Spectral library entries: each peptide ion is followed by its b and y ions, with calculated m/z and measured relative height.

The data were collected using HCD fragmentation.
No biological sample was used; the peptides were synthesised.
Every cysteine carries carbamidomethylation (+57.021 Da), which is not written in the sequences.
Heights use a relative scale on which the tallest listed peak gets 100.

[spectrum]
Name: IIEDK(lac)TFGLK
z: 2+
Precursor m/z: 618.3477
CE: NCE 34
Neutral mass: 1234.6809
m/z	Intensity	Annotation
147.113	17	y1
227.175	20	b2
260.197	7	y2
317.218	12	y3
356.218	1	b3
464.287	16	y4
561.806	2	y9^2
565.334	17	y5
765.451	15	y6
880.477	32	y7
976.499	1	b8
1009.520	100	y8
1122.604	23	y9

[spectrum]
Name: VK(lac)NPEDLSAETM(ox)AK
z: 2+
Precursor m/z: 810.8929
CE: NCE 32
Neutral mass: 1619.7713
m/z	Intensity	Annotation
147.113	30	y1
218.150	6	y2
300.192	100	b2
365.185	5	y3
414.235	50	b3
466.233	24	y4
491.232	3	y9^2
595.276	16	y5
604.279	11	y11^2
640.330	2	b5
661.301	4	y12^2
666.313	13	y6
753.345	17	y7
866.429	15	y8
868.441	1	b7
955.473	12	b8
981.456	9	y9
1207.551	46	y11
1321.594	17	y12

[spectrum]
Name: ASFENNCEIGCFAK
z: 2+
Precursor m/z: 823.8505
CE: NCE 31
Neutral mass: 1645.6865
m/z	Intensity	Annotation
147.113	24	y1
159.076	10	b2
218.150	27	y2
306.145	6	b3
365.218	19	y3
435.187	6	b4
525.249	12	y4
549.230	5	b5
582.270	77	y5
606.760	1	y10^2
663.273	4	b6
695.354	24	y6
744.816	1	y12^2
788.332	1	y13^2
824.397	100	y7
952.346	2	b8
984.428	25	y8
1065.431	1	b9
1098.471	21	y9
1122.452	1	b10
1212.514	25	y10
1341.556	9	y11
1488.625	3	y12

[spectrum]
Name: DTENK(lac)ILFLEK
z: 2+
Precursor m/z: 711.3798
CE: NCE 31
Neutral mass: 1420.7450
m/z	Intensity	Annotation
147.113	60	y1
217.082	46	b2
276.155	56	y2
346.124	14	b3
389.239	67	y3
460.167	24	b4
481.800	2	y7^2
517.264	1	b8^2
536.308	97	y4
538.821	1	y8^2
573.806	1	b9^2
638.327	1	b10^2
649.392	100	y5
653.866	1	y10^2
660.284	43	b5
762.476	91	y6
773.368	7	b6
886.452	7	b7
962.592	30	y7
1033.520	1	b8
1076.635	53	y8
1146.604	1	b9
1205.678	19	y9

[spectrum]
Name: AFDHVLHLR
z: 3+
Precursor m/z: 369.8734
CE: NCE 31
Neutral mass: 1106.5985
m/z	Intensity	Annotation
175.119	41	y1
213.135	9	y3^2
219.113	13	b2
236.103	2	b4^2
269.677	8	y4^2
288.203	24	y2
334.140	6	b3
387.740	100	y6^2
410.709	1	b7^2
425.262	37	y3
445.254	77	y7^2
471.199	4	b4
518.788	51	y8^2
538.346	95	y4
570.267	7	b5
637.414	72	y5
683.351	4	b6
774.473	11	y6
820.410	1	b7
889.500	3	y7

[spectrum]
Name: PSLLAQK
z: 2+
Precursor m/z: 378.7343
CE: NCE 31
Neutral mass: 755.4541
m/z	Intensity	Annotation
147.113	100	y1
185.092	41	b2
230.150	1	y4^2
275.171	15	y2
298.176	41	b3
330.208	3	y6^2
346.208	30	y3
411.260	15	b4
459.293	31	y4
482.297	6	b5
572.377	35	y5
610.356	1	b6
659.409	86	y6

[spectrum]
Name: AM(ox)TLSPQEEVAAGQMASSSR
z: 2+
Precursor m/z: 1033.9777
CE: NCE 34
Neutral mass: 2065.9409
m/z	Intensity	Annotation
175.119	13	y1
219.080	34	b2
262.151	4	y2
320.127	35	b3
349.183	5	y3
433.212	5	b4
436.215	10	y4
507.252	10	y5
520.244	4	b5
638.293	14	y6
766.351	7	y7
823.373	31	y8
894.410	39	y9
965.447	55	y10
1064.515	25	y11
1193.558	27	y12
1322.600	18	y13
1450.659	7	y14
1547.712	100	y15
1634.744	32	y16
1848.876	3	y18

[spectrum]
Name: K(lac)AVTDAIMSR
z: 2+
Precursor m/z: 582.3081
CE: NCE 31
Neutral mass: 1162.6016
m/z	Intensity	Annotation
175.119	56	y1
262.151	10	y2
272.160	100	b2
371.229	57	b3
393.191	14	y3
472.277	11	b4
482.250	4	y9^2
495.252	4	b9^2
506.276	11	y4
577.313	31	y5
587.304	3	b5
692.340	30	y6
771.425	1	b7
793.387	97	y7
892.456	90	y8
963.493	38	y9
989.497	6	b9

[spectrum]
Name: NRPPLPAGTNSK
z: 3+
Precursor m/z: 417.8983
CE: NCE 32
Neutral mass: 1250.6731
m/z	Intensity	Annotation
147.113	19	y1
184.606	21	b3^2
233.132	24	b4^2
234.145	5	y2
271.151	39	b2
289.674	1	b5^2
337.677	80	y7^2
338.200	1	b6^2
348.188	9	y3
368.204	66	b3
373.719	1	b7^2
449.235	8	y4
465.257	2	b4
506.257	36	y5
569.322	1	y11^2
577.294	50	y6
578.341	100	b5
674.347	81	y7
746.431	1	b7
787.431	1	y8

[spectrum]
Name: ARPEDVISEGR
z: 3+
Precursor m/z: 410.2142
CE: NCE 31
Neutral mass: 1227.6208
m/z	Intensity	Annotation
175.119	24	y1
181.095	1	y3^2
224.611	4	y4^2
227.624	1	b4^2
228.146	6	b2
232.140	24	y2
281.153	3	y5^2
285.138	5	b5^2
334.672	3	b6^2
361.183	17	y3
434.730	2	b8^2
448.215	100	y4
454.241	4	b4
561.299	33	y5
569.268	82	b5
660.367	1	y6
668.336	68	b6
775.394	1	y7
781.420	4	b7

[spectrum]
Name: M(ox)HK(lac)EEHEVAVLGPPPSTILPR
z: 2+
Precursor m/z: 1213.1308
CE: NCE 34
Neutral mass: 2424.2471
m/z	Intensity	Annotation
175.119	10	y1
272.172	23	y2
385.256	9	y3
498.340	7	y4
599.388	4	y5
686.420	4	y6
783.472	13	y7
880.525	100	y8
1391.662	1	b11
1545.737	9	b13